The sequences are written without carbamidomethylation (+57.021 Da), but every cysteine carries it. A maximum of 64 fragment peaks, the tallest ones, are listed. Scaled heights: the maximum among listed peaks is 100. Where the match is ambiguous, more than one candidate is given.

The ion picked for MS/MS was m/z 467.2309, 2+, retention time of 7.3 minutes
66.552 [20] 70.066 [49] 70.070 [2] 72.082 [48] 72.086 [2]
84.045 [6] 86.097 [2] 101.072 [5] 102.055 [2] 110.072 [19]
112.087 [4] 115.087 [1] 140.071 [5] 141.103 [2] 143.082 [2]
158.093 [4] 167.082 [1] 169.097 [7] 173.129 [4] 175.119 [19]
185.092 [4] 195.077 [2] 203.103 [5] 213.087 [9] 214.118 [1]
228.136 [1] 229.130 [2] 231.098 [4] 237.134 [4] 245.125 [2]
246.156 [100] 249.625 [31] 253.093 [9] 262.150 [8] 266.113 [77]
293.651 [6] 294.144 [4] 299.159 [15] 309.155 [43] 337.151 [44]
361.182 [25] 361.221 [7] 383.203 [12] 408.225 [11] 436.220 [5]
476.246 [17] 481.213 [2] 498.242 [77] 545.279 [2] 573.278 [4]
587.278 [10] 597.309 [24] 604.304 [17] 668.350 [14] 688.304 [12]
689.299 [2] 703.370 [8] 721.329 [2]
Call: ETVQDVSR
Posterior probability: 90%
Runners-up: WTREDAR (confidence 5%)
More than one peptide fits the precursor and some of the fragments.
Precursor error: -9.7 ppm; Share of listed intensity explained: 22%; Backbone bonds with an ion: 6 of 7
Ion assignments, assuming the first:
72.082 imm V
84.045 imm E-H2O
101.072 imm Q
102.055 a1
112.087 imm R-NH3
158.093 y1-NH3
175.119 y1
203.103 a2
213.087 b2-H2O
231.098 b2
245.125 y2-NH3
262.150 y2
293.651 y5-H2O++
294.144 y5-NH3++
361.221 y3
476.246 y4
587.278 y5-NH3
604.304 y5
703.370 y6

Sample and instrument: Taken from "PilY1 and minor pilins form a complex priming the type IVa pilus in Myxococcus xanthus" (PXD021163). The sample was sourced from Myxococcus xanthus DK 1622. The digestion used trypsin. Instrument for these spectra: Q Exactive.